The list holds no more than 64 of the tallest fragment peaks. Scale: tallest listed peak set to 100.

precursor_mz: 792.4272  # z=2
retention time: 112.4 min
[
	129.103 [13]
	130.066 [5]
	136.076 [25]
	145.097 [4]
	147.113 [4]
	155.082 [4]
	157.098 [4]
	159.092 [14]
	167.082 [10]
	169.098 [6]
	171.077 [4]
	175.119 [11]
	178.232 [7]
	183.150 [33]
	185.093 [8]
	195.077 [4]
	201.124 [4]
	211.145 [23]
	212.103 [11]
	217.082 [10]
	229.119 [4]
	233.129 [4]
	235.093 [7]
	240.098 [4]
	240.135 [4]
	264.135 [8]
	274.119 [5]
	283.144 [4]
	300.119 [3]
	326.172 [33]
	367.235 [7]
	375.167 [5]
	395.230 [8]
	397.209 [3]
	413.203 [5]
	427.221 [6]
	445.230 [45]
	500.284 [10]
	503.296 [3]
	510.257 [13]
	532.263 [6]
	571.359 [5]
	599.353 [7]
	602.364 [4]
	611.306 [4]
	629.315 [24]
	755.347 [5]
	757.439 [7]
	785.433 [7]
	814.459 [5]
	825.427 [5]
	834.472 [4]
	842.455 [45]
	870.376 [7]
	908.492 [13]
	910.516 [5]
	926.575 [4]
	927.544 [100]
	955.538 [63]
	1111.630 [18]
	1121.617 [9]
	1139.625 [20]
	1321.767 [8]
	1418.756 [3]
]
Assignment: RITEVWGIPSPIDT [very strong, 99%]
Modifications: none | Calculated mass: 1582.8355 Da | Cleavages seen: 8 of 13 | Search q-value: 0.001 | Taxon: Homo sapiens | Termini: one end was not made by the enzyme | Residues whose order the peaks leave open: R1-E4, P11-I12, D13-T14
Peak labels:
- imm W, 159.092
- y2-H2O, 217.082
- y2, 235.093
- int(PID), 326.172
- int(IPSP), 395.230
- int(SPID), 413.203
- y4-H2O, 427.221
- y4, 445.230
- b4, 500.284
- int(PSPID), 510.257
- y5, 532.263
- a5, 571.359
- b5, 599.353
- y6-H2O, 611.306
- y6, 629.315
- a6, 757.439
- b6, 785.433
- a7, 814.459
- b7-NH3, 825.427
- b7, 842.455
- a8, 927.544
- b8, 955.538
- a10, 1111.630
- b10-H2O, 1121.617
- b10, 1139.625

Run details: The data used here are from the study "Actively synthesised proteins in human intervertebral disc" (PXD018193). The sample material stems from Homo sapiens. Sample details: material: nucleus pulposus; treatment: ex vivo explant culture with heavy arginine and lysine in hypoxia (1% oxygen); time: 7 days; medium: arginine- and lysine-free alpha-MEM with 10% dialysed FBS, Arg6 and Lys4. The digestion used trypsin. Spectra were recorded on Orbitrap Fusion Lumos using HCD fragmentation.